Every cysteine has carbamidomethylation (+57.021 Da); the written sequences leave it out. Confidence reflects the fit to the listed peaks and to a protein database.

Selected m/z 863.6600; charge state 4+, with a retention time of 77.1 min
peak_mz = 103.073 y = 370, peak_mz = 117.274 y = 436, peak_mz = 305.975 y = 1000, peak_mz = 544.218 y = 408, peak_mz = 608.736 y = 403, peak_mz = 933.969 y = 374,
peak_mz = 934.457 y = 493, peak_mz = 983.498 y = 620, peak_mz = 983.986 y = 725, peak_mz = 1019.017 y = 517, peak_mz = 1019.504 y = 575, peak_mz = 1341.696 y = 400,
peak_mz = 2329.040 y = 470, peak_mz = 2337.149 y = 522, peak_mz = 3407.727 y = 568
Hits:
#1 ANEFHDVNCEVVAVSVDSHFSHLAWINTPR as its M+1 isotope (45%)
Neutral mass: 3450.611 Da (M+1 peak)
Labelled peaks: 544.22 is b9^2+; 608.74 is b10^2+; 933.97 is y16^2+; 983.50 is y17^2+; 1019.02 is y18^2+; 1341.70 is y11

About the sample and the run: The sample was sourced from Homo sapiens. The sample: run type: fraction series; material: kidney cortex biopsy, pooled; fraction: gel slice 20. Proteolytic enzyme: trypsin. The data come from Q Exactive HF.